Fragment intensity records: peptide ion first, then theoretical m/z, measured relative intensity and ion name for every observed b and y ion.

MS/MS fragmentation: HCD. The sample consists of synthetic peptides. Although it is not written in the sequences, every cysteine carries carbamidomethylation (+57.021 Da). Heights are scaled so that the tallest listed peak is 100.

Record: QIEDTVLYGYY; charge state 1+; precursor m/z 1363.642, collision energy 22
m/z=242.150 | y=2 | annotation=b2
m/z=371.193 | y=4 | annotation=b3
m/z=486.219 | y=5 | annotation=b4
m/z=565.229 | y=5 | annotation=y4
m/z=587.267 | y=11 | annotation=b5
m/z=678.313 | y=17 | annotation=y5
m/z=686.336 | y=62 | annotation=b6
m/z=777.382 | y=8 | annotation=y6
m/z=799.420 | y=84 | annotation=b7
m/z=878.429 | y=4 | annotation=y7
m/z=962.483 | y=100 | annotation=b8
m/z=993.456 | y=2 | annotation=y8
m/z=1019.504 | y=58 | annotation=b9
m/z=1122.499 | y=7 | annotation=y9
m/z=1182.568 | y=83 | annotation=b10

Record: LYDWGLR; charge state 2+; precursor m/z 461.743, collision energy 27
m/z=175.119 | y=3 | annotation=y1
m/z=266.156 | y=1 | annotation=y4++
m/z=277.155 | y=12 | annotation=b2
m/z=288.203 | y=1 | annotation=y2
m/z=323.669 | y=1 | annotation=y5++
m/z=345.224 | y=10 | annotation=y3
m/z=392.182 | y=7 | annotation=b3
m/z=405.201 | y=2 | annotation=y6++
m/z=531.304 | y=35 | annotation=y4
m/z=578.261 | y=1 | annotation=b4
m/z=635.282 | y=1 | annotation=b5
m/z=646.331 | y=100 | annotation=y5
m/z=809.394 | y=33 | annotation=y6

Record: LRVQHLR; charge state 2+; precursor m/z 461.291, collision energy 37
m/z=175.119 | y=100 | annotation=y1
m/z=288.203 | y=12 | annotation=y2
m/z=317.693 | y=22 | annotation=b5++
m/z=425.262 | y=9 | annotation=y3
m/z=497.319 | y=18 | annotation=b4
m/z=553.320 | y=16 | annotation=y4
m/z=634.378 | y=36 | annotation=b5
m/z=652.389 | y=42 | annotation=y5
m/z=747.462 | y=10 | annotation=b6

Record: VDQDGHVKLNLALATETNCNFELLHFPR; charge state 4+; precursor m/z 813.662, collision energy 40
m/z=175.119 | y=47 | annotation=y1
m/z=215.103 | y=18 | annotation=b2
m/z=272.172 | y=100 | annotation=y2
m/z=278.653 | y=9 | annotation=y4++
m/z=343.161 | y=6 | annotation=b3
m/z=419.240 | y=90 | annotation=y3
m/z=458.188 | y=4 | annotation=b4
m/z=496.762 | y=5 | annotation=b9++
m/z=529.793 | y=7 | annotation=y8++
m/z=553.783 | y=8 | annotation=b10++
m/z=556.299 | y=98 | annotation=y4
m/z=586.814 | y=4 | annotation=y9++
m/z=610.325 | y=7 | annotation=b11++
m/z=645.844 | y=12 | annotation=b12++
m/z=652.269 | y=57 | annotation=b6
m/z=666.830 | y=5 | annotation=y10++
m/z=669.383 | y=65 | annotation=y5
m/z=702.386 | y=8 | annotation=b13++
m/z=723.851 | y=5 | annotation=y11++
m/z=737.904 | y=6 | annotation=b14++
m/z=751.337 | y=32 | annotation=b7
m/z=774.375 | y=8 | annotation=y12++
m/z=782.467 | y=56 | annotation=y6
m/z=879.432 | y=11 | annotation=b8
m/z=911.510 | y=48 | annotation=y7
m/z=992.516 | y=9 | annotation=b9
m/z=1058.578 | y=29 | annotation=y8
m/z=1106.559 | y=8 | annotation=b10
m/z=1172.621 | y=34 | annotation=y9
m/z=1219.643 | y=5 | annotation=b11
m/z=1290.680 | y=7 | annotation=b12
m/z=1332.652 | y=20 | annotation=y10
m/z=1446.695 | y=14 | annotation=y11
m/z=1547.742 | y=11 | annotation=y12

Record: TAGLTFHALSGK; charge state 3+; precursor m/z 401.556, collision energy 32
m/z=147.113 | y=31 | annotation=y1
m/z=173.092 | y=70 | annotation=b2
m/z=204.134 | y=44 | annotation=y2
m/z=230.114 | y=13 | annotation=b3
m/z=291.166 | y=74 | annotation=y3
m/z=306.677 | y=65 | annotation=y6++
m/z=343.198 | y=6 | annotation=b4
m/z=380.211 | y=27 | annotation=y7++
m/z=404.250 | y=46 | annotation=y4
m/z=430.735 | y=40 | annotation=y8++
m/z=475.287 | y=95 | annotation=y5
m/z=487.277 | y=9 | annotation=y9++
m/z=515.788 | y=24 | annotation=y10++
m/z=551.306 | y=6 | annotation=y11++
m/z=612.346 | y=100 | annotation=y6
m/z=759.415 | y=50 | annotation=y7
m/z=860.462 | y=50 | annotation=y8
m/z=973.547 | y=3 | annotation=y9

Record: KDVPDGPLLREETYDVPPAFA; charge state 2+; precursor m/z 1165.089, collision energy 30
m/z=237.123 | y=2 | annotation=y2
m/z=244.129 | y=2 | annotation=b2
m/z=308.160 | y=1 | annotation=y3
m/z=343.198 | y=6 | annotation=b3
m/z=405.213 | y=8 | annotation=y4
m/z=440.250 | y=1 | annotation=b4
m/z=502.266 | y=100 | annotation=y5
m/z=555.277 | y=7 | annotation=b5
m/z=601.334 | y=4 | annotation=y6
m/z=612.299 | y=1 | annotation=b6
m/z=675.357 | y=1 | annotation=b12++
m/z=807.412 | y=1 | annotation=b14++
m/z=864.926 | y=9 | annotation=b15++
m/z=914.460 | y=10 | annotation=b16++
m/z=962.986 | y=11 | annotation=b17++
m/z=1011.513 | y=3 | annotation=b18++
m/z=1047.031 | y=8 | annotation=b19++
m/z=1120.565 | y=7 | annotation=b20++
m/z=1728.844 | y=1 | annotation=b15

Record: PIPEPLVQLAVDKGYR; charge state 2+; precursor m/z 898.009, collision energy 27
m/z=175.119 | y=1 | annotation=y1
m/z=211.144 | y=4 | annotation=b2
m/z=308.197 | y=1 | annotation=b3
m/z=338.182 | y=1 | annotation=y2
m/z=395.204 | y=1 | annotation=y3
m/z=437.239 | y=4 | annotation=b4
m/z=523.299 | y=4 | annotation=y4
m/z=574.825 | y=1 | annotation=y10++
m/z=631.367 | y=1 | annotation=y11++
m/z=638.326 | y=1 | annotation=y5
m/z=647.376 | y=1 | annotation=b6
m/z=679.893 | y=27 | annotation=y12++
m/z=737.394 | y=1 | annotation=y6
m/z=744.414 | y=2 | annotation=y13++
m/z=746.445 | y=1 | annotation=b7
m/z=792.941 | y=100 | annotation=y14++
m/z=808.431 | y=3 | annotation=y7
m/z=849.483 | y=3 | annotation=y15++
m/z=874.503 | y=1 | annotation=b8
m/z=921.515 | y=3 | annotation=y8
m/z=987.587 | y=1 | annotation=b9
m/z=1049.574 | y=5 | annotation=y9
m/z=1148.642 | y=3 | annotation=y10
m/z=1157.693 | y=1 | annotation=b11
m/z=1261.726 | y=1 | annotation=y11
m/z=1272.720 | y=1 | annotation=b12
m/z=1358.779 | y=10 | annotation=y12
m/z=1487.822 | y=1 | annotation=y13
m/z=1584.874 | y=8 | annotation=y14

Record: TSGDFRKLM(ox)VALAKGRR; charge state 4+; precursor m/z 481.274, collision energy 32
m/z=175.119 | y=22 | annotation=y1
m/z=189.087 | y=31 | annotation=b2
m/z=194.624 | y=1 | annotation=y3++
m/z=246.108 | y=1 | annotation=b3
m/z=258.672 | y=3 | annotation=y4++
m/z=294.190 | y=3 | annotation=y5++
m/z=331.220 | y=1 | annotation=y2
m/z=339.871 | y=1 | annotation=y9+++
m/z=350.732 | y=3 | annotation=y6++
m/z=361.135 | y=3 | annotation=b4
m/z=377.566 | y=1 | annotation=y10+++
m/z=386.251 | y=7 | annotation=y7++
m/z=388.242 | y=5 | annotation=y3
m/z=396.704 | y=1 | annotation=b7++
m/z=420.264 | y=2 | annotation=y11+++
m/z=435.785 | y=11 | annotation=y8++
m/z=453.246 | y=4 | annotation=b8++
m/z=509.303 | y=7 | annotation=y9++
m/z=516.336 | y=5 | annotation=y4
m/z=521.321 | y=66 | annotation=y13+++
m/z=559.663 | y=11 | annotation=y14+++
m/z=565.845 | y=1 | annotation=y10++
m/z=576.298 | y=1 | annotation=b10++
m/z=578.670 | y=100 | annotation=y15+++
m/z=583.326 | y=2 | annotation=b16+++
m/z=607.681 | y=85 | annotation=y16+++
m/z=700.458 | y=2 | annotation=y6
m/z=792.400 | y=1 | annotation=b7

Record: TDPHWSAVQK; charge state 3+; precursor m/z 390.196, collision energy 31
m/z=147.113 | y=100 | annotation=y1
m/z=217.082 | y=33 | annotation=b2
m/z=275.171 | y=20 | annotation=y2
m/z=374.240 | y=13 | annotation=y3
m/z=428.227 | y=39 | annotation=y7++
m/z=445.277 | y=14 | annotation=y4
m/z=476.754 | y=20 | annotation=y8++
m/z=532.309 | y=24 | annotation=y5
m/z=534.267 | y=5 | annotation=y9++
m/z=718.388 | y=49 | annotation=y6

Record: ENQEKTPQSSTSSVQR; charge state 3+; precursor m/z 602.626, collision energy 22
m/z=175.119 | y=6 | annotation=y1
m/z=244.093 | y=17 | annotation=b2
m/z=288.659 | y=3 | annotation=y5++
m/z=303.178 | y=8 | annotation=y2
m/z=339.182 | y=16 | annotation=y6++
m/z=372.151 | y=8 | annotation=b3
m/z=382.698 | y=12 | annotation=y7++
m/z=402.246 | y=14 | annotation=y3
m/z=414.198 | y=6 | annotation=b7++
m/z=426.215 | y=14 | annotation=y8++
m/z=478.228 | y=26 | annotation=b8++
m/z=489.278 | y=39 | annotation=y4
m/z=501.194 | y=5 | annotation=b4
m/z=521.744 | y=12 | annotation=b9++
m/z=538.770 | y=64 | annotation=y10++
m/z=565.260 | y=11 | annotation=b10++
m/z=576.310 | y=100 | annotation=y5
m/z=589.294 | y=30 | annotation=y11++
m/z=615.784 | y=8 | annotation=b11++
m/z=629.289 | y=5 | annotation=b5
m/z=653.341 | y=50 | annotation=y12++
m/z=659.299 | y=2 | annotation=b12++
m/z=677.358 | y=81 | annotation=y6
m/z=717.863 | y=49 | annotation=y13++
m/z=730.337 | y=12 | annotation=b6
m/z=764.390 | y=44 | annotation=y7
m/z=781.892 | y=53 | annotation=y14++
m/z=851.422 | y=71 | annotation=y8
m/z=955.448 | y=8 | annotation=b8
m/z=979.480 | y=2 | annotation=y9

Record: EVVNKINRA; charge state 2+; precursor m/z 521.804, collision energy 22
m/z=229.118 | y=34 | annotation=b2
m/z=246.156 | y=7 | annotation=y2
m/z=328.187 | y=14 | annotation=b3
m/z=342.208 | y=5 | annotation=b6++
m/z=358.214 | y=17 | annotation=y6++
m/z=360.199 | y=25 | annotation=y3
m/z=407.748 | y=100 | annotation=y7++
m/z=442.230 | y=11 | annotation=b4
m/z=457.283 | y=28 | annotation=y8++
m/z=473.283 | y=54 | annotation=y4
m/z=477.280 | y=32 | annotation=b8++
m/z=570.325 | y=10 | annotation=b5
m/z=601.378 | y=20 | annotation=y5
m/z=683.409 | y=8 | annotation=b6
m/z=715.421 | y=59 | annotation=y6
m/z=814.489 | y=40 | annotation=y7

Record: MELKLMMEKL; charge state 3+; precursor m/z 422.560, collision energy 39
m/z=132.102 | y=34 | annotation=y1
m/z=260.197 | y=100 | annotation=y2
m/z=261.090 | y=72 | annotation=b2
m/z=374.174 | y=15 | annotation=b3
m/z=389.239 | y=24 | annotation=y3
m/z=446.753 | y=5 | annotation=y7++
m/z=502.269 | y=27 | annotation=b4
m/z=520.280 | y=27 | annotation=y4
m/z=651.320 | y=34 | annotation=y5
m/z=746.394 | y=14 | annotation=b6
m/z=764.404 | y=15 | annotation=y6
m/z=892.499 | y=12 | annotation=y7

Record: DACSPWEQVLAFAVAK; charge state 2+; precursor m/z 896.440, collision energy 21
m/z=147.113 | y=5 | annotation=y1
m/z=187.071 | y=6 | annotation=b2
m/z=218.150 | y=27 | annotation=y2
m/z=317.218 | y=18 | annotation=y3
m/z=347.102 | y=44 | annotation=b3
m/z=388.255 | y=35 | annotation=y4
m/z=434.134 | y=50 | annotation=b4
m/z=531.187 | y=5 | annotation=b5
m/z=535.324 | y=28 | annotation=y5
m/z=606.361 | y=29 | annotation=y6
m/z=631.351 | y=1 | annotation=y11++
m/z=679.877 | y=88 | annotation=y12++
m/z=717.266 | y=7 | annotation=b6
m/z=719.445 | y=24 | annotation=y7
m/z=723.393 | y=43 | annotation=y13++
m/z=803.408 | y=53 | annotation=y14++
m/z=818.513 | y=15 | annotation=y8
m/z=838.927 | y=3 | annotation=y15++
m/z=846.309 | y=14 | annotation=b7
m/z=946.572 | y=25 | annotation=y9
m/z=974.367 | y=8 | annotation=b8
m/z=1073.436 | y=15 | annotation=b9
m/z=1075.615 | y=18 | annotation=y10
m/z=1186.520 | y=13 | annotation=b10
m/z=1257.557 | y=11 | annotation=b11
m/z=1261.694 | y=8 | annotation=y11
m/z=1358.747 | y=100 | annotation=y12
m/z=1404.625 | y=10 | annotation=b12
m/z=1445.779 | y=30 | annotation=y13
m/z=1475.662 | y=7 | annotation=b13
m/z=1574.731 | y=7 | annotation=b14
m/z=1645.768 | y=1 | annotation=b15